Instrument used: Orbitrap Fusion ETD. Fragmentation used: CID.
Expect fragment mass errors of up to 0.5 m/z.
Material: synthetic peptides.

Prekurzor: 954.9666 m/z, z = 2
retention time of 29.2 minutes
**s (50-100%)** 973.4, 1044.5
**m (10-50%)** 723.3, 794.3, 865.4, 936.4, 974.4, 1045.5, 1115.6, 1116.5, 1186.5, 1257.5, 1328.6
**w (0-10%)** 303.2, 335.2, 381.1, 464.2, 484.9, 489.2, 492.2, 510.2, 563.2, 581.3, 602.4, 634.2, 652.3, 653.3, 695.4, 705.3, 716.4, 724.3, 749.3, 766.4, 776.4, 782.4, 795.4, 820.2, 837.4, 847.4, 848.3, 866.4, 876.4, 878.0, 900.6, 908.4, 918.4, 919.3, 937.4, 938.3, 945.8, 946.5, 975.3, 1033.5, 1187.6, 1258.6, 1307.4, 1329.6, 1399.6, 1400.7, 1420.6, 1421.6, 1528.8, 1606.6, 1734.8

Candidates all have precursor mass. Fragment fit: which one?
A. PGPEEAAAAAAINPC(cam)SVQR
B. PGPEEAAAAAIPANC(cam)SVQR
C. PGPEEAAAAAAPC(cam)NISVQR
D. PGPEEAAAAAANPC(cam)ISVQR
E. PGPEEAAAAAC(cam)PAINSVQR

C (PGPEEAAAAAAPC(cam)NISVQR).

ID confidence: almost certain, 99%
Ion assignments: 973.4 is y(8), 1044.5 is y(9), 1115.6 is y(10), 936.4 is b(11), 1186.5 is y(11), 865.4 is b(10), 1257.5 is y(12), 794.3 is b(9), 974.4 is y(8) iso1, 723.3 is b(8), 1328.6 is y(13), 1045.5 is y(9) iso1, 1116.5 is y(10) iso1, 937.4 is b(11) iso1, 381.1 is b(4), 652.3 is b(7), 918.4 is b(11)-H2O, 510.2 is b(5), 1187.6 is y(11) iso1, 1399.6 is y(14), 489.2 is y(4), 581.3 is b(6), 1420.6 is b(15), 847.4 is b(10)-H2O, 866.4 is b(10) iso1, 1258.6 is y(12) iso1, 776.4 is b(9)-H2O, 634.2 is b(7)-H2O, 1329.6 is y(13) iso1, 705.3 is b(8)-H2O, 795.4 is b(9) iso1, 492.2 is b(5)-H2O, 563.2 is b(6)-H2O, 1528.8 is y(15), 878.0 is y(17)++, 908.4 is a(11), 1400.7 is y(14) iso1, 695.4 is a(8), 1421.6 is b(15) iso1, 602.4 is y(5), 876.4 is y(7), 724.3 is b(8) iso1, 1734.8 is b(18), 653.3 is b(7) iso1, 716.4 is y(6), 303.2 is y(2), 919.3 is b(11)-H2O iso1, 1033.5 is b(12)